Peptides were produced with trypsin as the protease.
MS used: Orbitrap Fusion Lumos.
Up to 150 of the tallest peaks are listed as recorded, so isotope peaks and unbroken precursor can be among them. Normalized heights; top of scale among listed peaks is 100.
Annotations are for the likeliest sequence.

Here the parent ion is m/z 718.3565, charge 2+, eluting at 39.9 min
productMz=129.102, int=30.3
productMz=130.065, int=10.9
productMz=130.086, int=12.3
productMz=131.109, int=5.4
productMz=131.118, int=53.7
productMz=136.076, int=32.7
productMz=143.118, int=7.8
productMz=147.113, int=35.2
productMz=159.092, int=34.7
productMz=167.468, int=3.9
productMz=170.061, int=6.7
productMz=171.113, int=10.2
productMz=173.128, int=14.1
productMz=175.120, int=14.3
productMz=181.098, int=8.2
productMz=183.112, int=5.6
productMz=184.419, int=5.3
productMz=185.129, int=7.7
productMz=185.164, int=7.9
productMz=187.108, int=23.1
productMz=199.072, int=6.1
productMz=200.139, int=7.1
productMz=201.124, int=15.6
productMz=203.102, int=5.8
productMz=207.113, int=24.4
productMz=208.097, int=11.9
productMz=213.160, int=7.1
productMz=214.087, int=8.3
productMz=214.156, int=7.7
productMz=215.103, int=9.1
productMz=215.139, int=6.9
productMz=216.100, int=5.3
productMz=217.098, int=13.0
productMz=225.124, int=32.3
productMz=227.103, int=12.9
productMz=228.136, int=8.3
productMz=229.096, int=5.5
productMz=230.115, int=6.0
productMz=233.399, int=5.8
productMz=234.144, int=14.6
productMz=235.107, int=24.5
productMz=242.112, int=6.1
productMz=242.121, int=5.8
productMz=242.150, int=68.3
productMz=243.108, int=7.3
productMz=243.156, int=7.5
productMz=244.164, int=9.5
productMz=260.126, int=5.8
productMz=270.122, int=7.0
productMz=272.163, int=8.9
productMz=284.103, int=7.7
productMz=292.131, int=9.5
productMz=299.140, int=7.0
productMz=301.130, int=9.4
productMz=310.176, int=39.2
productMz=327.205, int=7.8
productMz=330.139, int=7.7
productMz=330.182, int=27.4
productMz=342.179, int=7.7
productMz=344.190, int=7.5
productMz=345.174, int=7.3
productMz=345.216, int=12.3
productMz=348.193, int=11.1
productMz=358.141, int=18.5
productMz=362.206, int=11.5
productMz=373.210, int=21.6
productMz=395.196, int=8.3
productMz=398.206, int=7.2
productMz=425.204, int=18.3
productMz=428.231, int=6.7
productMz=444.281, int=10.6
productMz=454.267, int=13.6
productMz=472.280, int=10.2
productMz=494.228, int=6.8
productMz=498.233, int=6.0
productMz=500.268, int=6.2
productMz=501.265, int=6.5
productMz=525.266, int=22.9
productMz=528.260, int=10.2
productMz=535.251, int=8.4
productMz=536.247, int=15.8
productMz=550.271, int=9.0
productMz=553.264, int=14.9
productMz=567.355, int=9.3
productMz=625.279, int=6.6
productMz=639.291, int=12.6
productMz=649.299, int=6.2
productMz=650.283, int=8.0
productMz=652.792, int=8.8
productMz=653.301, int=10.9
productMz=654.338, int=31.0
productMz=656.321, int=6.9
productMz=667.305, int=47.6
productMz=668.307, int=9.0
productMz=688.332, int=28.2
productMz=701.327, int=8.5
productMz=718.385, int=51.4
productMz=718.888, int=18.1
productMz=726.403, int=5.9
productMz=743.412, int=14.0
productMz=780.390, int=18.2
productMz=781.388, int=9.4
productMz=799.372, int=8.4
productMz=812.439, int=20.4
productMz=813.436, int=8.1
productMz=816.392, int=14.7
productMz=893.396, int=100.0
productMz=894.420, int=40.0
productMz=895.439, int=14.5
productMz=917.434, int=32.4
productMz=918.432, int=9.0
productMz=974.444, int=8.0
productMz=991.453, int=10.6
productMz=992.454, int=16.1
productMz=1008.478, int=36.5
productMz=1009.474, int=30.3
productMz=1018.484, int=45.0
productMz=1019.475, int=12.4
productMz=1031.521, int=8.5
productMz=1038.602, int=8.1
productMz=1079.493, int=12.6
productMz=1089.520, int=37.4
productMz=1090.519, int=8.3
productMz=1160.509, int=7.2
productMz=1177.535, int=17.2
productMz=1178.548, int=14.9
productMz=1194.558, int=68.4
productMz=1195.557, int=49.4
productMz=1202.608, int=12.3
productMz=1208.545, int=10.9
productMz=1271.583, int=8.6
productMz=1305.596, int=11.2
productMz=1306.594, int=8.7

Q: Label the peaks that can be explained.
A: 147.11 -> y1 +K | 310.18 -> y2 +Y | 425.20 -> y3 +D | 553.26 -> y4 +Q | 667.31 -> y5 +N | 780.39 -> y6 +L | 1008.48 -> y8 +NN | 1194.56 -> y9 +W | 242.15 -> b2 +LQ | 428.23 -> b3 +W | 656.32 -> b5 +NN | 129.10 -> y1-18 | 130.09 -> y1-17 | 535.25 -> y4-18 | 649.30 -> y5-18 | 650.28 -> y5-17 | 991.45 -> y8-17 | 1177.54 -> y9-17 | 1305.60 -> y10-17 | 653.30 -> y10-17^2 | 225.12 -> b2-17 | 639.29 -> b5-17 | 1271.58 -> b10-18 | 214.16 -> a2 | 342.18 -> int(NNL) | 528.26 -> int(WNNL) | 136.08 -> Y immonium | 159.09 -> W immonium | 243.16 -> b2 M+1 | 668.31 -> y5 M+1 | 781.39 -> y6 M+1 | 1009.47 -> y8 M+1 | 1195.56 -> y9 M+1 | 1306.59 -> y10-17 M+1

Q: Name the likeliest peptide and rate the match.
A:
* LQWNNLNQDYK, probability 99%